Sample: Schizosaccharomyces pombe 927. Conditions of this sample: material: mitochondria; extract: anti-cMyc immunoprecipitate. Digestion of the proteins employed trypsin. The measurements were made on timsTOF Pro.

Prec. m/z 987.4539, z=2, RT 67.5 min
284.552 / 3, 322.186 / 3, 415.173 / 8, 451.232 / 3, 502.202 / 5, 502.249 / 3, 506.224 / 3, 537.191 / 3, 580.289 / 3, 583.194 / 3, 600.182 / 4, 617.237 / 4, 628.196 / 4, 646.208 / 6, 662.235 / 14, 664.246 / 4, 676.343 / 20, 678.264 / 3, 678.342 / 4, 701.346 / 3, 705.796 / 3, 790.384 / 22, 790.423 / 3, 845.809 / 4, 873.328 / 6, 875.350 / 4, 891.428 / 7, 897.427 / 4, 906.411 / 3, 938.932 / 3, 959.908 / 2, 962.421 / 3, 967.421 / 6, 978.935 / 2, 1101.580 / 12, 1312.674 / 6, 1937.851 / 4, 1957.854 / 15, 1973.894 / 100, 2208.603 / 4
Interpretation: WNNSC(+57.02)PNPLTNPQEFR [99%]
Monoisotopic mass: 1972.8850 Da; Precursor error: +4.2 ppm; Protein match: CDP-diacylglycerol--glycerol-3-phosphate 3-phosphatidyltransferase (pgs1, Q9HDW1); Position in protein: 227-242; Taxon: Schizosaccharomyces pombe
Ions assigned:
322.19	y2
415.17	b3
451.23	y3
502.20	b4
662.24	b5
676.34	y5
790.38	y6
873.33	b7
891.43	y7
978.94	prec-NH3++
1101.58	y9
1312.67	y11
1973.89	prec